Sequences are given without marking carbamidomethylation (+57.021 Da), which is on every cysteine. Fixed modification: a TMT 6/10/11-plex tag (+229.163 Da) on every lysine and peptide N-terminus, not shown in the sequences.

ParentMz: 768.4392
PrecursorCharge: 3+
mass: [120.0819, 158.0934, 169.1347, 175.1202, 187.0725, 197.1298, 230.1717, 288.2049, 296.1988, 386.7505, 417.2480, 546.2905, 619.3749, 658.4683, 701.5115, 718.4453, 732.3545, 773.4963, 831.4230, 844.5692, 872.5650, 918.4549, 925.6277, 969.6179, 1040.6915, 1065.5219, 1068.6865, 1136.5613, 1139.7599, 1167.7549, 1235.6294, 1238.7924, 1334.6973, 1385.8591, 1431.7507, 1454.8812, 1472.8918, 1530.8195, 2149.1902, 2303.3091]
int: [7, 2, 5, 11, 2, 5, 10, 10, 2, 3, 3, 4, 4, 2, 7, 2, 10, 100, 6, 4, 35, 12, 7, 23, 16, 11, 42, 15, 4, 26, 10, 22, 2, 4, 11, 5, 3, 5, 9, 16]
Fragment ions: {"F immonium": 120.0819, "y1-NH3": 158.0934, "int. VP-CO": 169.1347, "y1": 175.1202, "int. GE": 187.0725, "int. VP": 197.1298, "tag ion": 230.1717, "y2": 288.2049, "int. VPV": 296.1988, "y3": 417.2480, "y4": 546.2905, "b2": 658.4683, "y6": 732.3545, "b3": 773.4963, "y7": 831.4230, "a4": 844.5692, "b4": 872.5650, "y8": 918.4549, "b5": 969.6179, "a6": 1040.6915, "y9": 1065.5219, "b6": 1068.6865, "y10": 1136.5613, "a7": 1139.7599, "b7": 1167.7549, "y11": 1235.6294, "b8": 1238.7924, "y12": 1334.6973, "b9": 1385.8591, "y13": 1431.7507, "b10-H2O": 1454.8812, "b10": 1472.8918, "y14": 1530.8195, "parent": 2303.3091}
Top candidate: AKDVPVVAFSVGEEELR (prob. 0.99)
Mods: only the fixed ones
Calculated monoisotopic mass: 2302.2938 Da
Backbone bonds with an ion: 14 of 16
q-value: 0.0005
Measured neutral mass: 2302.296 Da
Residues whose order the peaks leave open: A1-K2, G12-E13

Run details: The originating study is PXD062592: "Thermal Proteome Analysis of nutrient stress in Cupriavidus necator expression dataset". This one is from Cupriavidus necator H16. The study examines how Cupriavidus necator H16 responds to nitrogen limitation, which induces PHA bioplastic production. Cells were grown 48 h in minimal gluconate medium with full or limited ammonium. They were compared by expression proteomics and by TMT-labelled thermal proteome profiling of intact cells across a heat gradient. Recorded for this sample: strain: H16; material: cells. Proteolysis: trypsin. MS instrument: Q Exactive. These are deconvoluted peaks, so an ion of higher charge, the precursor included, can appear at its 1+ m/z.